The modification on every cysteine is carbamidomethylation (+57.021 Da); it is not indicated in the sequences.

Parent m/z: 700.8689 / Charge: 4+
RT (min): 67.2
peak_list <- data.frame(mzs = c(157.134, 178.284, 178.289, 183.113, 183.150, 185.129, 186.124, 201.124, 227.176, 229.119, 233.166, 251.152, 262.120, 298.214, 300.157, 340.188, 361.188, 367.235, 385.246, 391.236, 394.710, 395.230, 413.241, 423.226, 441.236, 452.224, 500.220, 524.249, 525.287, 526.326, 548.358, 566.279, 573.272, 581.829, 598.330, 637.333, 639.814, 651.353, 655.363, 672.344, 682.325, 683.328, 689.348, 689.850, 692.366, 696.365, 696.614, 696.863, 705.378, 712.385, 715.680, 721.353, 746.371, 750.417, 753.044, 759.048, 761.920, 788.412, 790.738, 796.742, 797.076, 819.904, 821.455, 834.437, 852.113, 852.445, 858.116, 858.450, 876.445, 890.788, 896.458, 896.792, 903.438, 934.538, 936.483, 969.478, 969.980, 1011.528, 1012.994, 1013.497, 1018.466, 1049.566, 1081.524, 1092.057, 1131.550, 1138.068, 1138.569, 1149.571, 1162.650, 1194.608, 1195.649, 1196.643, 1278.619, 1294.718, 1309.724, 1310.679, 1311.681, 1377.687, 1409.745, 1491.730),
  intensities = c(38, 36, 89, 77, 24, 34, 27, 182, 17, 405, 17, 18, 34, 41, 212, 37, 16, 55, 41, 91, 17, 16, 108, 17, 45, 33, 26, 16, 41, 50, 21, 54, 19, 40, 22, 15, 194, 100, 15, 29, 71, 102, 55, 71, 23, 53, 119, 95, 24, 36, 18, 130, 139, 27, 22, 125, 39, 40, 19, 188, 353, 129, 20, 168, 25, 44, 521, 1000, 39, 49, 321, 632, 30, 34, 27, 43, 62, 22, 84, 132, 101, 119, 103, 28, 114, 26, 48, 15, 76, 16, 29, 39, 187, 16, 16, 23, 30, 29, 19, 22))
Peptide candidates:
1) LDALLIHSGELFNVFLDDHPYPFK (prob. 99%)
Modified residues: none
Molecular formula: C134H194N30O36
Error: +6.9 ppm
Intensity explained: 85%
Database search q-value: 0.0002
Protein: Xaa-Pro dipeptidase (pepQ, Q8X8I1)
Organism: Escherichia coli
Order not fixed by the main ion series: G9-E10, P20-Y21, P22-K24
Marked peaks: 157.134 is AL-CO internal; 185.129 is AL internal; 201.124 is a2; 227.176 is LL internal; 229.119 is b2; 251.152 is IH internal; 262.120 is FN internal; 298.214 is ALL internal; 300.157 is b3; 361.188 is FNV internal; 385.246 is a4; 391.236 is y3; 394.710 is y6 2+; 395.230 is b4-H2O; 413.241 is b4; 452.224 is y7 2+; 525.287 is b10 2+; 526.326 is b5; 566.279 is y9 2+; 581.829 is b11 2+; 639.814 is y10 2+; 651.353 is y5; 655.363 is b12 2+; 689.348 is y11 2+; 689.850 is y11 2+ M+1; 696.365 is parent-H2O 4+; 696.614 is parent-NH3 4+; 696.863 is parent-NH3 4+ M+1; 712.385 is b13 2+; 721.353 is y18 3+; 746.371 is y12 2+; 759.048 is y19 3+; 761.920 is b14 2+; 788.412 is y6; 796.742 is y20 3+; 797.076 is y20 3+ M+1; 819.904 is y13 2+; 834.437 is y21 3+; 858.116 is y22 3+; 858.450 is y22 3+ M+1; 876.445 is y14 2+; 896.458 is y23 3+; 896.792 is y23 3+ M+1; 903.438 is y7; 969.478 is y16 2+; 969.980 is y16 2+ M+1; 1012.994 is y17 2+; 1013.497 is y17 2+ M+1; 1018.466 is y8; 1049.566 is b10; 1081.524 is y18 2+; 1131.550 is y9; 1138.068 is y19 2+; 1138.569 is y19 2+ M+1; 1162.650 is b11; 1194.608 is y20 2+; 1278.619 is y10; 1309.724 is b12; 1377.687 is y11; 1491.730 is y12

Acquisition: Origin (species): Escherichia coli. The sample: fraction: peptide SEC fraction 6. The digest was prepared with trypsin. Acquired on Orbitrap Fusion Lumos with HCD.